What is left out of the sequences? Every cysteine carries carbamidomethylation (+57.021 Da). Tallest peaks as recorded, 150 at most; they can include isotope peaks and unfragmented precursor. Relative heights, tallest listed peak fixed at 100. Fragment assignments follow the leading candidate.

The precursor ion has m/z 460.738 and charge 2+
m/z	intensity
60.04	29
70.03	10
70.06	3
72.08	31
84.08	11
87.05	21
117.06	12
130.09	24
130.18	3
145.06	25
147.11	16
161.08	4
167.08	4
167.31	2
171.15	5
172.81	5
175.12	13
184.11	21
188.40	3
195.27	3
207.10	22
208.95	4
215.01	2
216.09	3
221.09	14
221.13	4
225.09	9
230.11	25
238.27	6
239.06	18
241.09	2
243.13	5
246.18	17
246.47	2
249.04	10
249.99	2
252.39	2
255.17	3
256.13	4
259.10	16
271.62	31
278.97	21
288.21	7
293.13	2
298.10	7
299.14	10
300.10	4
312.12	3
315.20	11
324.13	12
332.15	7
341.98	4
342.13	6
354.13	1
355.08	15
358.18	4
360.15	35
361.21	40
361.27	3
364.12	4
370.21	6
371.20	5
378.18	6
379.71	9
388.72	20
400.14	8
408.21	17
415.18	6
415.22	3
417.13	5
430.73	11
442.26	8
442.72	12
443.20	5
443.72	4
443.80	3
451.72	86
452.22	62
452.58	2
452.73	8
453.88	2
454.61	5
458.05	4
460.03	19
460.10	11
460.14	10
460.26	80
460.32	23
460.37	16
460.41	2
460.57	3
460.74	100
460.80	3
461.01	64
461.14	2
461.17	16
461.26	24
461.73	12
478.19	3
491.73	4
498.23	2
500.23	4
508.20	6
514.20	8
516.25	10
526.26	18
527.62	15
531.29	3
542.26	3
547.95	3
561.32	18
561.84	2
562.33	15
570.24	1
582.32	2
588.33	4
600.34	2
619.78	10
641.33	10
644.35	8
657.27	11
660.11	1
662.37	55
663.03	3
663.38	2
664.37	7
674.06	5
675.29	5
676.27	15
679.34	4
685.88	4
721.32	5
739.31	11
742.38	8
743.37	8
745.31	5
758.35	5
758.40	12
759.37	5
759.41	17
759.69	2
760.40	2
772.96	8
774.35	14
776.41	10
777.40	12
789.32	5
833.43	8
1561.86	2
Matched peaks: 72.08: imm. V, 145.06: b2+, 175.12: y1+, 241.09: b3-H2O+, 259.10: b3+, 360.15: b4+, 379.71: y6-H2O++, 408.21: y7-H2O++, 443.20: b5-H2O+, 451.72: precursor-H2O++, 561.32: y4+, 644.35: y5-H2O+, 662.37: y5+, 663.38: y5+ 13C, 758.40: y6-H2O+, 759.37: y6-NH3+, 776.41: y6+, 833.43: y7+
Top candidate: SGNTTWVR
ID confidence: probable
Formula: C39H61N13O13; Calculated mass: 919.4512 Da; Matched intensity: 21%; Bond coverage: 5 of 7; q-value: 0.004; Protein: Monothiol glutaredoxin-S16 (L484_016395, W9SCK7); Observed mass: 919.461 Da; Specificity: one end was not made by the enzyme; Order not shown by the fragments: T5-V7

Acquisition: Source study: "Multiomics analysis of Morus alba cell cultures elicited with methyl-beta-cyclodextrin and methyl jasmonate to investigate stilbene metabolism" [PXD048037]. This one is from Morus alba. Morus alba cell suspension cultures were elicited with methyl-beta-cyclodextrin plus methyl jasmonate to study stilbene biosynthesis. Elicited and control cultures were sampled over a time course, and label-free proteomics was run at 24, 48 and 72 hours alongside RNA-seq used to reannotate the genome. Sample details: material: suspension culture cells; extract: total protein, phenol extraction, tryptic digest. Digest: trypsin. The spectra come from 6550 iFunnel Q-TOF LC/MS, and fragmentation was by CID.